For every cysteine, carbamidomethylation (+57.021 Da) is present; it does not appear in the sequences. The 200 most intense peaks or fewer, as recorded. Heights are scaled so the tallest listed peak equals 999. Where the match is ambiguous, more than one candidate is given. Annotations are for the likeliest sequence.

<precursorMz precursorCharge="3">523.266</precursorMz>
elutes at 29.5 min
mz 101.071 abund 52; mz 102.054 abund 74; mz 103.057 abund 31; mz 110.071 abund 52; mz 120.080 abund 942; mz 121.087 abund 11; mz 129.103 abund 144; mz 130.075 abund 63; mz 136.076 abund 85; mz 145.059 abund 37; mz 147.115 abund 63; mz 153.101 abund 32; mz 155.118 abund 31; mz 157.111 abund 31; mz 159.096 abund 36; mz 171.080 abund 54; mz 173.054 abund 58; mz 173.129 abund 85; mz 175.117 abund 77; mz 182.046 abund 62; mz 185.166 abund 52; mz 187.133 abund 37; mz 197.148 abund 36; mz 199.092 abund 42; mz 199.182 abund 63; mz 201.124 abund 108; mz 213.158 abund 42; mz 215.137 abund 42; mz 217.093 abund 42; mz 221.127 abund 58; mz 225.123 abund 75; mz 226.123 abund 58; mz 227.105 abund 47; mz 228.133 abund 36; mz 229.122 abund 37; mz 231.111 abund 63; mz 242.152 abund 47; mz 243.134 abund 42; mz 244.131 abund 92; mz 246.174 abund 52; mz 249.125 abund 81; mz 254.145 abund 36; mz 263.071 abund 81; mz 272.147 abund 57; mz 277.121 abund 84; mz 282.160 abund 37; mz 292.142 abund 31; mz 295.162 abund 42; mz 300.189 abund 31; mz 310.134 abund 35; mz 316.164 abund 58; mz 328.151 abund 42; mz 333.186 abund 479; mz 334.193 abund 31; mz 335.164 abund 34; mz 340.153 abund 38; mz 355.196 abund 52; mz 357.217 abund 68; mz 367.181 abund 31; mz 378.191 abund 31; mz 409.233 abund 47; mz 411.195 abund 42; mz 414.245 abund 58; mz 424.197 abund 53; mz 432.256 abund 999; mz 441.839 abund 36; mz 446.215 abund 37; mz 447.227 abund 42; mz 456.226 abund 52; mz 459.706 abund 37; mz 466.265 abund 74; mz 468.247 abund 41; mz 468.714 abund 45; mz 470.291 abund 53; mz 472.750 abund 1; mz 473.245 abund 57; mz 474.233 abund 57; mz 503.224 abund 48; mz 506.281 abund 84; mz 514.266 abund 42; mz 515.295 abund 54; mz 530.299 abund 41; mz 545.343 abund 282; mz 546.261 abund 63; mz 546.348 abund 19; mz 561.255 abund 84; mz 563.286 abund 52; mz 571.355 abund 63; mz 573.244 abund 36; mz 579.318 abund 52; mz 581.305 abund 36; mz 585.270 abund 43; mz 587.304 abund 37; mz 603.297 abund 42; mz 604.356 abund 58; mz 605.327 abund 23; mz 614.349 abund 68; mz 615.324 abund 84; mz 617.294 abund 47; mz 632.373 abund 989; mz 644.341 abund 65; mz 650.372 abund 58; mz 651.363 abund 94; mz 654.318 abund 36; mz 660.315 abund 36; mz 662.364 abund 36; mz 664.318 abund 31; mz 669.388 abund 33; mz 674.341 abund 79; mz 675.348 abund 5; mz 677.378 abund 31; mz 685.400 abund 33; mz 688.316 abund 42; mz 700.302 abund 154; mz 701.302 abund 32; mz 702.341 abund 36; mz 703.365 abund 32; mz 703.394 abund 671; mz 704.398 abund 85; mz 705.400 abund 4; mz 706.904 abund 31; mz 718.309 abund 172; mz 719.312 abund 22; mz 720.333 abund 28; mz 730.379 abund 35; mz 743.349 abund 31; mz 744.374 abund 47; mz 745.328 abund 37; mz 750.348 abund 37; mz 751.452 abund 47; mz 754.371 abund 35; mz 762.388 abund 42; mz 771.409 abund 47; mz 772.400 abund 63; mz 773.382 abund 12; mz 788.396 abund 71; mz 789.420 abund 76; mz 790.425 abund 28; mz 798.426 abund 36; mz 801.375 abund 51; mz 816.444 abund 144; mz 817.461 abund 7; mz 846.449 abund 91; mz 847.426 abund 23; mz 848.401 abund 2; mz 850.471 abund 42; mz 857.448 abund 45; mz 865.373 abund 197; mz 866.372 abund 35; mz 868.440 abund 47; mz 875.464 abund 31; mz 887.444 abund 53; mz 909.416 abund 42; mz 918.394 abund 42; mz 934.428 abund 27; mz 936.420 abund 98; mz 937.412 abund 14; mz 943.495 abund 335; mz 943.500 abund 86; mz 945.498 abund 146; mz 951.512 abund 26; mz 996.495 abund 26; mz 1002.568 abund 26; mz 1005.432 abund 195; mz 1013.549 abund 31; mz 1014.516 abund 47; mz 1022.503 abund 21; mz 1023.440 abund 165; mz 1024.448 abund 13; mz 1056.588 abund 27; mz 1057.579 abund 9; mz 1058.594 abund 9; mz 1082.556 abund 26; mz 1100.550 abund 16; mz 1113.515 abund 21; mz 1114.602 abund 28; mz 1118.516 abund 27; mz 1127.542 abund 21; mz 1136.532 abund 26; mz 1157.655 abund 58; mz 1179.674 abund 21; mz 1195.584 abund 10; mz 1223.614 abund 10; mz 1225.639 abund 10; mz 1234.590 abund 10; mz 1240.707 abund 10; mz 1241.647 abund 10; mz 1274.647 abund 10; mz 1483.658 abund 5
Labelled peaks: [(175.117, "y1"), (333.186, "y3"), (432.256, "y4"), (545.343, "y5"), (632.373, "y6"), (850.471, "y8"), (951.512, "y9"), (263.071, "b2"), (718.309, "b6"), (865.373, "b7"), (936.420, "b8"), (468.714, "b8(2+)"), (1023.440, "b9"), (1136.532, "b10"), (316.164, "y3-17"), (414.245, "y4-18"), (685.400, "y7-18"), (700.302, "b6-18"), (801.375, "b7-64"), (918.394, "b8-18"), (459.706, "b8-18(2+)"), (1005.432, "b9-18"), (503.224, "b9-18(2+)"), (1118.516, "b10-18"), (173.129, "internal SL-28"), (185.166, "internal LV-28"), (201.124, "internal SL"), (213.158, "internal LV"), (221.127, "internal TF-28"), (227.105, "internal PE"), (231.111, "internal TF-18"), (249.125, "internal TF"), (328.151, "internal PET"), (355.196, "internal KPE"), (102.054, "immonium E"), (120.080, "immonium F"), (546.348, "y5 isotope"), (701.302, "b6-18 isotope"), (719.312, "b6 isotope"), (866.372, "b7 isotope"), (1024.448, "b9 isotope")]
Sequence: DM[Oxidation]KPETFASLVSAR 99%
PTMs: oxidation on M2 | Chemical formula: C67H110N18O23S | Theoretical neutral mass: 1566.7712 Da | Share of listed intensity explained: 45% | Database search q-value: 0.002 | Observed mass: 1566.776 Da | Residues the ladder does not order: D1-M2, K3-E5, S12-A13

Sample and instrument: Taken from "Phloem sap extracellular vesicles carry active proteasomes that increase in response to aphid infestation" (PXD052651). Sample from Cucumis melo var. momordica. The study characterises the proteome of extracellular vesicles isolated from melon phloem sap and asks how it changes in response to aphid infestation. Vesicle samples from aphid-infested and non-infested plants were analysed; each run holds two pooled samples, with two runs per condition. Recorded for this sample: material: phloem sap extracellular vesicles. Proteins were proteolysed with trypsin. These spectra were measured on TripleTOF 5600.